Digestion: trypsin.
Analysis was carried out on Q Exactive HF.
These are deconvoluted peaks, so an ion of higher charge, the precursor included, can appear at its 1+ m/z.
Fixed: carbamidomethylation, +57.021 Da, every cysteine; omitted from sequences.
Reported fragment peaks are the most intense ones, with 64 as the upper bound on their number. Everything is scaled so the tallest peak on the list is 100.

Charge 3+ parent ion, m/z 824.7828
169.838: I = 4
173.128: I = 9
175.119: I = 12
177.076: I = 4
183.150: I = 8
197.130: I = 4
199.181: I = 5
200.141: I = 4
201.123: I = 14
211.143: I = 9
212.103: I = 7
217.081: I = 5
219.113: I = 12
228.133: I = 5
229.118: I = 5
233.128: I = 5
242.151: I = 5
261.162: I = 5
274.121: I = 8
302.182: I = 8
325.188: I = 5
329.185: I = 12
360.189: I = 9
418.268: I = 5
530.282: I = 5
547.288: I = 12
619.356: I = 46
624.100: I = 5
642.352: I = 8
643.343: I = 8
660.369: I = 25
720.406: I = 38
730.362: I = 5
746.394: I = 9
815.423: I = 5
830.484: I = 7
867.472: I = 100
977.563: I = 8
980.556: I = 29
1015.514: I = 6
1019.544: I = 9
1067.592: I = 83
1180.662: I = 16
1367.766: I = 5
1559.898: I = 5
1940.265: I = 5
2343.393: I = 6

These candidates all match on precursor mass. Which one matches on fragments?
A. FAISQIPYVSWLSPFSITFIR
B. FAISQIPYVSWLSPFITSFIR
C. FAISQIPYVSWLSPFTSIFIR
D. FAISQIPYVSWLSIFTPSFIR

D, peptide FAISQIPYVSWLSIFTPSFIR.

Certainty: near certain, 99%
Peak assignments: 175.12 = y1, 619.36 = y5, 720.41 = y6, 867.47 = y7, 980.56 = y8, 1067.59 = y9, 1180.66 = y10, 219.11 = b2, 547.29 = b5, 660.37 = b6, 1019.54 = b9, 642.35 = b6-18, 643.34 = b6-17, 173.13 = internal IS-28, 183.15 = internal IP-28, 201.12 = internal IS, 211.14 = internal IP, 242.15 = internal QI, 261.16 = internal IF, 274.12 = internal SW, 360.19 = internal PYV